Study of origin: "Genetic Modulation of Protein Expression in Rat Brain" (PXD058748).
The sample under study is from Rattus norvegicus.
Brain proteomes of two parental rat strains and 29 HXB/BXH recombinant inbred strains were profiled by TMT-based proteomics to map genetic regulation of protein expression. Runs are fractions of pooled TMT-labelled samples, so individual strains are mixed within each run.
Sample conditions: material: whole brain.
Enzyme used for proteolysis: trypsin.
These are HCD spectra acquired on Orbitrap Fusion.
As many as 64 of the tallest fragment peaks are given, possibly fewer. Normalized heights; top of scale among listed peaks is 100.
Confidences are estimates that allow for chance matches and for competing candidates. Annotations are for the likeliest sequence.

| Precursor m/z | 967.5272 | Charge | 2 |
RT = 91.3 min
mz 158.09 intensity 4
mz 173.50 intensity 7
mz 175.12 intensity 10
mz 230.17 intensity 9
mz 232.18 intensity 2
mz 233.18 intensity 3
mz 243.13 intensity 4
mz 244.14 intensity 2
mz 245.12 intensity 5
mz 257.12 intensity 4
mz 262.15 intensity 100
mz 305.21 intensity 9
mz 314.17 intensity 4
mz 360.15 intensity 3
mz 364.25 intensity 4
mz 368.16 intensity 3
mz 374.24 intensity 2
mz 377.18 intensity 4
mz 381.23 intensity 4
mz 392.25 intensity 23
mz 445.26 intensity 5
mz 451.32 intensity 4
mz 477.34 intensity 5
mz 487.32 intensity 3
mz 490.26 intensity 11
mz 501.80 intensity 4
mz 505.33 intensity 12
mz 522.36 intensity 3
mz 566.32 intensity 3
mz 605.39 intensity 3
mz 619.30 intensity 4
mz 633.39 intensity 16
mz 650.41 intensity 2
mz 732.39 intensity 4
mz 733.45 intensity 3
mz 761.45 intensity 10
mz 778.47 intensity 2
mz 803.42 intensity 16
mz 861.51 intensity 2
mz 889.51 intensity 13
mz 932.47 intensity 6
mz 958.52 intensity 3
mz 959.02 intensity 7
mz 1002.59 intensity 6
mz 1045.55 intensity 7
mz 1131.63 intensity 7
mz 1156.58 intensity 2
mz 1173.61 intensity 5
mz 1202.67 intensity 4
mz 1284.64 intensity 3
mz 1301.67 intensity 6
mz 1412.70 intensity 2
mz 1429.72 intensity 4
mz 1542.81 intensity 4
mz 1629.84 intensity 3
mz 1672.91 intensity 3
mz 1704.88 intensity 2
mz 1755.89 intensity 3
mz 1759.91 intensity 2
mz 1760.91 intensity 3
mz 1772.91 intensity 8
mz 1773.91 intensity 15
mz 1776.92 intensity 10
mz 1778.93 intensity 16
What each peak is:
- 175.12: y1 +R
- 262.15: y2 +S
- 377.18: y3 +D
- 490.26: y4 +L
- 619.30: y5 +E
- 732.39: y6 +L
- 803.42: y7 +A
- 932.47: y8 +E
- 1045.55: y9 +L
- 1173.61: y10 +Q
- 1301.67: y11 +Q
- 1429.72: y12 +Q
- 1542.81: y13 +L
- 392.25: b1 +[+304.2071]-S
- 505.33: b2 +L
- 633.39: b3 +Q
- 761.45: b4 +Q
- 889.51: b5 +Q
- 1002.59: b6 +L
- 1131.63: b7 +E
- 1202.67: b8 +A
- 1672.91: b12
- 158.09: y1-NH3
- 244.14: y2-H2O
- 245.12: y2-NH3
- 360.15: y3-NH3
- 1156.58: y10-NH3
- 1284.64: y11-NH3
- 1412.70: y12-NH3
- 487.32: b2-H2O
- 364.25: a1
- 477.34: a2
- 605.39: a3
- 733.45: a4
- 861.51: a5
- 958.52: prec-H2O^2
- 959.02: prec-NH3^2
- 243.13: int(LE)
- 257.12: int(QQ)
- 314.17: int(LEA)
- 305.21: tag ion
Candidates: {"[+304.2071]-SLQQQLEALELDSR": "99%"}
Theoretical neutral mass: 1933.0441 Da | Precursor mass error: -2.2 ppm | Bond coverage: 13 of 13 | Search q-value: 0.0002 | Residues whose order the peaks leave open: none